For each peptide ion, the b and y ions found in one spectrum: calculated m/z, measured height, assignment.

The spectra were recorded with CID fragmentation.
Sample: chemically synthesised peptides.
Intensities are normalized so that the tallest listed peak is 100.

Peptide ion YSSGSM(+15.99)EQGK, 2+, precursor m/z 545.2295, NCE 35
productMz:204.13; h:8; id:y2,
productMz:251.10; h:29; id:b2,
productMz:332.19; h:9; id:y3,
productMz:348.16; h:2; id:y6(2+),
productMz:395.16; h:2; id:b4,
productMz:420.18; h:44; id:y8(2+),
productMz:461.24; h:11; id:y4,
productMz:463.70; h:16; id:y9(2+),
productMz:482.19; h:2; id:b5,
productMz:608.27; h:8; id:y5,
productMz:629.22; h:4; id:b6,
productMz:695.30; h:15; id:y6,
productMz:752.32; h:29; id:y7,
productMz:758.27; h:8; id:b7,
productMz:839.36; h:100; id:y8,
productMz:886.32; h:10; id:b8,
productMz:926.39; h:15; id:y9,
productMz:943.35; h:3; id:b9

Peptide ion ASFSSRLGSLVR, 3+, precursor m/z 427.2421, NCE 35
productMz:159.08; h:8; id:b2,
productMz:375.20; h:31; id:b7(2+),
productMz:393.18; h:2; id:b4,
productMz:400.76; h:2; id:y7(2+),
productMz:403.71; h:4; id:b8(2+),
productMz:444.27; h:10; id:y8(2+),
productMz:474.30; h:1; id:y4,
productMz:487.79; h:37; id:y9(2+),
productMz:531.32; h:3; id:y5,
productMz:561.32; h:100; id:y10(2+),
productMz:604.84; h:10; id:y11(2+)

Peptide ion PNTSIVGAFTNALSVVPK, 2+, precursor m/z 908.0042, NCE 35
productMz:313.15; h:12; id:b3,
productMz:343.23; h:32; id:y3,
productMz:400.18; h:4; id:b4,
productMz:442.30; h:3; id:y4,
productMz:464.78; h:4; id:y9(2+),
productMz:513.27; h:17; id:b5,
productMz:529.33; h:6; id:y5,
productMz:573.83; h:4; id:y11(2+),
productMz:602.34; h:10; id:y12(2+),
productMz:612.34; h:18; id:b6,
productMz:642.42; h:9; id:y6,
productMz:651.87; h:5; id:y13(2+),
productMz:669.36; h:5; id:b7,
productMz:708.42; h:4; id:y14(2+),
productMz:713.46; h:28; id:y7,
productMz:740.39; h:9; id:b8,
productMz:751.93; h:3; id:y15(2+),
productMz:802.46; h:7; id:y16(2+),
productMz:827.50; h:32; id:y8,
productMz:859.48; h:10; id:y17(2+),
productMz:887.46; h:18; id:b9,
productMz:928.55; h:23; id:y9,
productMz:988.51; h:9; id:b10,
productMz:1075.61; h:31; id:y10,
productMz:1102.55; h:32; id:b11,
productMz:1146.65; h:27; id:y11,
productMz:1173.59; h:9; id:b12,
productMz:1203.67; h:78; id:y12,
productMz:1286.67; h:10; id:b13,
productMz:1302.74; h:66; id:y13,
productMz:1373.71; h:6; id:b14,
productMz:1415.83; h:3; id:y14,
productMz:1472.77; h:53; id:b15,
productMz:1502.86; h:4; id:y15,
productMz:1571.84; h:100; id:b16,
productMz:1603.91; h:5; id:y16

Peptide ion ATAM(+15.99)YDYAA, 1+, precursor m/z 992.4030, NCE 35
productMz:391.16; h:2; id:b4,
productMz:554.23; h:5; id:b5,
productMz:669.25; h:15; id:b6,
productMz:749.28; h:4; id:y6,
productMz:820.32; h:5; id:y7,
productMz:832.32; h:66; id:b7,
productMz:903.36; h:100; id:b8,
productMz:921.37; h:2; id:y8

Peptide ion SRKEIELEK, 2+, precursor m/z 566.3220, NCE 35
productMz:244.14; h:7; id:b2,
productMz:276.16; h:12; id:y2,
productMz:307.68; h:2; id:b5(2+),
productMz:372.24; h:14; id:b3,
productMz:389.24; h:33; id:y3,
productMz:428.75; h:7; id:b7(2+),
productMz:444.76; h:2; id:y7(2+),
productMz:493.27; h:24; id:b8(2+),
productMz:501.28; h:24; id:b4,
productMz:518.28; h:11; id:y4,
productMz:614.36; h:16; id:b5,
productMz:631.37; h:15; id:y5,
productMz:743.40; h:75; id:b6,
productMz:760.41; h:9; id:y6,
productMz:856.49; h:56; id:b7,
productMz:888.50; h:20; id:y7,
productMz:985.53; h:100; id:b8

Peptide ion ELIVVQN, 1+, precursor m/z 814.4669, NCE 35
productMz:243.13; h:6; id:b2,
productMz:261.12; h:12; id:y2,
productMz:356.22; h:15; id:b3,
productMz:360.19; h:31; id:y3,
productMz:455.29; h:41; id:b4,
productMz:459.26; h:23; id:y4,
productMz:554.35; h:100; id:b5,
productMz:572.34; h:9; id:y5,
productMz:682.41; h:90; id:b6,
productMz:685.42; h:9; id:y6

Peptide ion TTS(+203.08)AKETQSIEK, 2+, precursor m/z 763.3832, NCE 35
productMz:662.34; h:100; id:y10(2+),
productMz:705.38; h:1; id:y6,
productMz:834.42; h:1; id:y7,
productMz:1323.66; h:18; id:y10

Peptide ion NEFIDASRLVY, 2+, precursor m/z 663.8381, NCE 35
productMz:244.09; h:2; id:b2,
productMz:281.15; h:5; id:y2,
productMz:391.16; h:7; id:b3,
productMz:467.22; h:24; id:b8(2+),
productMz:504.25; h:4; id:b4,
productMz:523.77; h:45; id:b9(2+),
productMz:550.33; h:4; id:y4,
productMz:573.30; h:100; id:b10(2+),
productMz:619.27; h:1; id:b5,
productMz:637.37; h:3; id:y5,
productMz:690.31; h:2; id:b6,
productMz:708.40; h:1; id:y6,
productMz:777.34; h:2; id:b7,
productMz:823.43; h:7; id:y7,
productMz:933.44; h:9; id:b8,
productMz:936.51; h:5; id:y8,
productMz:1046.53; h:29; id:b9,
productMz:1083.58; h:4; id:y9,
productMz:1145.59; h:8; id:b10

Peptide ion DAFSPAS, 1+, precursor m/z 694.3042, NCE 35
productMz:274.14; h:100; id:y3,
productMz:334.14; h:4; id:b3,
productMz:361.17; h:33; id:y4,
productMz:421.17; h:25; id:b4,
productMz:508.24; h:14; id:y5,
productMz:518.22; h:5; id:b5,
productMz:579.28; h:3; id:y6,
productMz:589.26; h:49; id:b6

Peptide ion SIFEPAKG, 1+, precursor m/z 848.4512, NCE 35
productMz:275.17; h:3; id:y3,
productMz:348.19; h:4; id:b3,
productMz:372.22; h:100; id:y4,
productMz:477.23; h:7; id:b4,
productMz:501.27; h:7; id:y5,
productMz:574.29; h:2; id:b5,
productMz:645.32; h:16; id:b6,
productMz:648.34; h:31; id:y6,
productMz:761.42; h:1; id:y7,
productMz:773.42; h:8; id:b7

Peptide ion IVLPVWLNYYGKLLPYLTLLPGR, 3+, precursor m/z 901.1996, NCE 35
productMz:326.24; h:5; id:b3,
productMz:329.19; h:12; id:y3,
productMz:442.28; h:31; id:y4,
productMz:515.31; h:15; id:y9(2+),
productMz:522.36; h:3; id:b5,
productMz:555.36; h:15; id:y5,
productMz:571.85; h:4; id:y10(2+),
productMz:628.39; h:4; id:y11(2+),
productMz:656.41; h:28; id:y6,
productMz:692.44; h:1; id:y12(2+),
productMz:708.44; h:7; id:b6,
productMz:720.95; h:5; id:y13(2+),
productMz:723.91; h:16; id:b12(2+),
productMz:769.49; h:19; id:y7,
productMz:780.45; h:36; id:b13(2+),
productMz:802.48; h:6; id:y14(2+),
productMz:821.53; h:9; id:b7,
productMz:836.99; h:54; id:b14(2+),
productMz:884.01; h:8; id:y15(2+),
productMz:885.52; h:3; id:b15(2+),
productMz:932.56; h:9; id:y8,
productMz:935.57; h:4; id:b8,
productMz:941.04; h:3; id:y16(2+),
productMz:967.05; h:6; id:b16(2+),
productMz:997.58; h:4; id:y17(2+),
productMz:1023.59; h:18; id:b17(2+),
productMz:1029.61; h:100; id:y9,
productMz:1074.12; h:13; id:b18(2+),
productMz:1090.62; h:7; id:y18(2+),
productMz:1098.63; h:5; id:b9,
productMz:1130.66; h:41; id:b19(2+),
productMz:1142.69; h:7; id:y10,
productMz:1187.20; h:52; id:b20(2+),
productMz:1188.68; h:57; id:y20(2+),
productMz:1235.73; h:3; id:b21(2+),
productMz:1245.22; h:29; id:y21(2+),
productMz:1255.78; h:1; id:y11,
productMz:1261.70; h:1; id:b10,
productMz:1264.24; h:2; id:b22(2+),
productMz:1294.75; h:2; id:y22(2+),
productMz:1318.72; h:1; id:b11,
productMz:1559.90; h:11; id:b13,
productMz:1672.98; h:12; id:b14

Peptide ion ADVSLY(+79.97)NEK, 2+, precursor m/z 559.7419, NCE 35
productMz:187.07; h:3; id:b2,
productMz:276.16; h:1; id:y2,
productMz:286.14; h:14; id:b3,
productMz:373.17; h:10; id:b4,
productMz:390.20; h:8; id:y3,
productMz:417.18; h:3; id:y6(2+),
productMz:466.71; h:67; id:y7(2+),
productMz:486.26; h:15; id:b5,
productMz:524.22; h:4; id:y8(2+),
productMz:633.23; h:48; id:y4,
productMz:729.29; h:6; id:b6,
productMz:746.31; h:32; id:y5,
productMz:833.34; h:100; id:y6,
productMz:843.33; h:2; id:b7,
productMz:932.41; h:11; id:y7,
productMz:972.37; h:3; id:b8